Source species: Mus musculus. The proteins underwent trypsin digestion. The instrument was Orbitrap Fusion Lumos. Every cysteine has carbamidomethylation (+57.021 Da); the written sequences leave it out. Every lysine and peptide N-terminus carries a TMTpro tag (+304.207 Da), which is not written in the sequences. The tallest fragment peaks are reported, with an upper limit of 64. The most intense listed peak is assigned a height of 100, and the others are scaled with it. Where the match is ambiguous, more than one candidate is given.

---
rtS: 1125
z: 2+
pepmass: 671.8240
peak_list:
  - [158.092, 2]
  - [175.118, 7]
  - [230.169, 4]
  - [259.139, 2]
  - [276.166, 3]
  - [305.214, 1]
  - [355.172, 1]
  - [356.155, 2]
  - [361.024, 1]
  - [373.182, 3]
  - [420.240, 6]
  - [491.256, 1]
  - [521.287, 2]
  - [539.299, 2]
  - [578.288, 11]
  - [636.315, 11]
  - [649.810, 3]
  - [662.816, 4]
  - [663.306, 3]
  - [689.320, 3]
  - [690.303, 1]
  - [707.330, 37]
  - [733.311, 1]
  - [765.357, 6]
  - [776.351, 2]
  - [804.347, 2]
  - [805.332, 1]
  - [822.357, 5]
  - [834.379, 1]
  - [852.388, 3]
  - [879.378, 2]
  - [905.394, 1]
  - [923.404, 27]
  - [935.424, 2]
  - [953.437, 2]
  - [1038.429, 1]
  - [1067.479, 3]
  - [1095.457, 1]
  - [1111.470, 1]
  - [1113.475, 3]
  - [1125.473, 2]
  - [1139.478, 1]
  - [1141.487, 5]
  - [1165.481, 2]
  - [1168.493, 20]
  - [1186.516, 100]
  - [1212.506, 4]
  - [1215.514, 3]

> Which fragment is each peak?
175.118 = y1, 276.166 = y2, 491.256 = y4, 578.288 = y5, 707.330 = y6, 822.357 = y7, 923.404 = y8, 420.240 = b1, 521.287 = b2, 636.315 = b3, 765.357 = b4, 852.388 = b5, 953.437 = b6, 1067.479 = b7, 158.092 = y1-NH3, 259.139 = y2-NH3, 373.182 = y3-NH3, 689.320 = y6-H2O, 690.303 = y6-NH3, 804.347 = y7-H2O, 805.332 = y7-NH3, 905.394 = y8-H2O, 834.379 = b5-H2O, 935.424 = b6-H2O, 662.816 = p-H2O^2+, 663.306 = p-NH3^2+, 305.214 = cleaved tag

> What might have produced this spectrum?
DTN[Deamidated]ESTNTR (99%)

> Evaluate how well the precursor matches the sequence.
Calc. m/z 671.8239, error +0.1 ppm.